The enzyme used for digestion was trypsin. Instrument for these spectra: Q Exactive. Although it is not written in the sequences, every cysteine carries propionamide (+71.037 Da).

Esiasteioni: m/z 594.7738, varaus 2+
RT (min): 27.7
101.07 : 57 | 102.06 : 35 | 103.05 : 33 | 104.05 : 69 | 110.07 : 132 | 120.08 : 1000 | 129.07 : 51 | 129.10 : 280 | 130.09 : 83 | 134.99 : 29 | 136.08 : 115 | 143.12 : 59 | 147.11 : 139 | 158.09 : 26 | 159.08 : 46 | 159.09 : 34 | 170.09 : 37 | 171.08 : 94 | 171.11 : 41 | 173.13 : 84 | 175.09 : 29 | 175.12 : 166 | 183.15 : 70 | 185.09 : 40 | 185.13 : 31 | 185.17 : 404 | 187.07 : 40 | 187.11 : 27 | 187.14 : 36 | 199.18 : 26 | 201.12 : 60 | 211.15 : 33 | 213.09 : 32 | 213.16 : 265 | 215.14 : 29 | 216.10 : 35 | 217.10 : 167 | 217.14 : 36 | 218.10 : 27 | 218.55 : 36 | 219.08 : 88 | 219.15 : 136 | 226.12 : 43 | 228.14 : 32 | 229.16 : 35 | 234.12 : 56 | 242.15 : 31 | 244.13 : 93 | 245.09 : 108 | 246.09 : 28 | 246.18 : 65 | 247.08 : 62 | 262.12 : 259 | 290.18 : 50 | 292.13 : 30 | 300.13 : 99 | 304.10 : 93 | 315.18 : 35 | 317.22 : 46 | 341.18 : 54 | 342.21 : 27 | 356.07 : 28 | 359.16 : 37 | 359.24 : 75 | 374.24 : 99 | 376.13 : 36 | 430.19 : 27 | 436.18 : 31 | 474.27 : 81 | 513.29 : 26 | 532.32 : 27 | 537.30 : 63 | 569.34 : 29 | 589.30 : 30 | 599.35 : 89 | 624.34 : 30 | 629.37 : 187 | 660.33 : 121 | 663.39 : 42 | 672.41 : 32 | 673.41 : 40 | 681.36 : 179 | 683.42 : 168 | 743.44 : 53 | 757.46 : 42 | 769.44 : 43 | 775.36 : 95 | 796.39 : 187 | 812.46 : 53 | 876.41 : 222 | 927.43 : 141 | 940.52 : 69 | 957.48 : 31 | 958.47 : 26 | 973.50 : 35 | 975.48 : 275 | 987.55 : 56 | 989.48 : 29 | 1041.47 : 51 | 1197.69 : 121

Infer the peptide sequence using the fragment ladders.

At charge 2+, a precursor m/z of 594.7738 gives a neutral mass of 1187.533 Da.

From a start of water plus a proton (19.018), the y ions read from the C-terminal end:
y1 147.11: +128.09 = K
y2 246.18: +99.07 = V
y3 317.22: +71.04 = A
y4 374.24: +57.02 = G
y5 537.30: +163.06 = Y
y6 624.34: +87.04 = S
y7 681.36: +57.02 = G
y8 796.39: +115.03 = tentatively D
y9 927.43: +131.04 = M
y10 1041.47: +114.04 = N
From the last y ion to the intact peptide (MH+): 147.07 = F

The steps fix FNM(115.03 Da)GSYGAVK, where a mass stands for residues that they leave open.

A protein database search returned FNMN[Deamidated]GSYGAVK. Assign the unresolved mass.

N[Deamidated] accounts for the 115.03 gap (calc. 115.027).
Peptide mass: 1187.528 Da (calculated).

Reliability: 0.99
Fragment annotation: 147.11 (y1+), 246.18 (y2+), 317.22 (y3+), 374.24 (y4+), 537.30 (y5+), 624.34 (y6+), 681.36 (y7+), 341.18 (y7++), 796.39 (y8+), 927.43 (y9+), 1041.47 (y10+), 262.12 (b2+), 129.10 (y1-H2O+), 130.09 (y1-NH3+), 229.16 (y2-NH3+), 245.09 (b2-NH3+), 376.13 (b3-NH3+), 234.12 (a2+), 228.14 (int(GAV)), 292.13 (int(YGA)), 304.10 (int(MN[Deamidated]G)), 104.05 (Imm-M), 120.08 (Imm-F), 136.08 (Imm-Y)